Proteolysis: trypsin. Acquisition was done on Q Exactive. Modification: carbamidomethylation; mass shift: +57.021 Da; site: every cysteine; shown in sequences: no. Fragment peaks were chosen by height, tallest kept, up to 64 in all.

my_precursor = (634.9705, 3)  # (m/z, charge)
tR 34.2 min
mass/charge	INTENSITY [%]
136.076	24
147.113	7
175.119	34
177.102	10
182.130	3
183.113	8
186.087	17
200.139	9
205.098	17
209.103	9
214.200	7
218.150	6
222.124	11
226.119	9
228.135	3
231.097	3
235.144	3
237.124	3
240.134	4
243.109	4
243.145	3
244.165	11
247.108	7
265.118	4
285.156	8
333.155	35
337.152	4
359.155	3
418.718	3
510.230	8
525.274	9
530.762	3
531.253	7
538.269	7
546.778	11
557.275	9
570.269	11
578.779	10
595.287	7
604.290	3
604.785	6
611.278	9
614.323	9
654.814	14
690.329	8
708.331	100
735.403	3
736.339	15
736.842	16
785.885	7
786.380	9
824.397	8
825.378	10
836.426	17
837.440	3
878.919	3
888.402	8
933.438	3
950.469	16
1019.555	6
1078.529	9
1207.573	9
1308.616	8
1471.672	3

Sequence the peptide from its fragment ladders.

The precursor ion (m/z 634.9705, charge 3+) has a neutral mass of 1901.890 Da.

y series | from C-terminus | start H2O + H+ (19.018):
y1 175.119: +156.101 = R
y? 510.230: +335.111 = an unresolved gap
y? 611.278: +101.048 = T
y? 708.331: +97.053 = P
y? 836.426: +128.095 = K
y? 950.469: +114.043 = N
y? 1078.529: +128.060 = Q
y? 1207.573: +129.044 = E
y? 1308.616: +101.043 = T
y? 1471.672: +163.056 = Y
Last y -> MH+ (whole peptide): 431.22 = an unresolved gap

b ions, from the N-terminus, starting at a proton (1.007):
b2 205.098: +204.091 = maybe F + G; order not shown
b3 333.155: +128.057 = Q
b5 595.287: +262.132 = maybe V + Y; order not shown
b7 825.378: +230.091 = maybe E + T, or M + V; order not shown

Between the cleavages of b 333.155 and y 1471.672, by the precursor mass: 99.08 = V

Putting the steps together: [gap 204.091]QVYTEQNKPT[gap 335.111]R. This is not a full sequence.

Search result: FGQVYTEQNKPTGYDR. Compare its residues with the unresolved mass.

204.091: FG, 204.090 by calculation
335.111: GYD, 335.112 by calculation
Its calculated mass is 1901.891 Da, and the precursor gives 1901.890.

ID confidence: almost certain
Ion assignments: 708.331 [y6]; 333.155 [b3]; 175.119 [y1]; 136.076 [imm(Y)]; 836.426 [y7]; 205.098 [b2]; 186.087 [int GQ]; 950.469 [y8]; 736.842 [y12 2+ M+1]; 736.339 [y12 2+]; 654.814 [y11 2+]; 825.378 [b7]; 177.102 [a2]; 1207.573 [y10]; 200.139 [int QV-CO]; 611.278 [y5]; 786.380 [y13 2+ M+1]; 1078.529 [y9]; 510.230 [y4]; 1308.616 [y11]; 285.156 [int GQV]; 785.885 [y13 2+]; 595.287 [b5]; 247.108 [y4-NH3 2+]; 531.253 [y9-NH3 2+]; 265.118 [int YT]; 243.109 [int QN]; 933.438 [y8-NH3]; 237.124 [int YT-CO]; 243.145 [int NK]; 1471.672 [y12]; 228.135 [int QV]; 418.718 [y7 2+]; 231.097 [int TE]; 604.290 [y10 2+]; 530.762 [y9-H2O 2+]; 359.155 [int TEQ]